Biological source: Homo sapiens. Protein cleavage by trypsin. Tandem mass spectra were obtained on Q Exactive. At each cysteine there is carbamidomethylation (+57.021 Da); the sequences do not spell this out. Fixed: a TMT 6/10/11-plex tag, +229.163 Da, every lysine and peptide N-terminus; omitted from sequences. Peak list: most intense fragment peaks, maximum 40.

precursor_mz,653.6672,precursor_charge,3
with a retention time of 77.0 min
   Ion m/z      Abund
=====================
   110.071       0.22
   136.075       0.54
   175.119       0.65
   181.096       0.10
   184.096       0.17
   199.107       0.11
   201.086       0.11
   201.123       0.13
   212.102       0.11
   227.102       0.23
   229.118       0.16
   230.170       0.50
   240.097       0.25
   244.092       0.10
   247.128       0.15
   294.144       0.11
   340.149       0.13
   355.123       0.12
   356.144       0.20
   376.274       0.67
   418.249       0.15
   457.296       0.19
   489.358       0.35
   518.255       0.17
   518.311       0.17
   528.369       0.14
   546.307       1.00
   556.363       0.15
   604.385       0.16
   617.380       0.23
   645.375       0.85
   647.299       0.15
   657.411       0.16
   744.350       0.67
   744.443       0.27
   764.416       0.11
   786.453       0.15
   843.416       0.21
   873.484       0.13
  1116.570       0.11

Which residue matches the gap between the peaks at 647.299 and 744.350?
The match is proline (P): gap 97.051, residue mass 97.053.

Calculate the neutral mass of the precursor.
(m/z − 1.00728) × 3 = 1957.980 Da.

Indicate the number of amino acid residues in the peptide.
15 amino acid residues.

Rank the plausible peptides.
TSQVVEQDVPEEVDR, very strong, 99%

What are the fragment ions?
mz,ion
175.119,y1
199.107,internal PE-CO
201.123,internal VE-CO
227.102,internal PE
229.118,internal VE
230.170,intact tag
244.092,internal QD
356.144,internal PEE
418.249,b2
518.255,y4
518.311,a3
546.307,b3
617.380,a4
645.375,b4
647.299,y5
744.350,y6
744.443,b5
843.416,y7
873.484,b6
1116.570,b8

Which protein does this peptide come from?
Zinc fingers and homeoboxes protein 2 (ZHX2, Q9Y6X8), residues 15 to 29.

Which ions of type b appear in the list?
b2, b3, b4, b5, b6 and b8.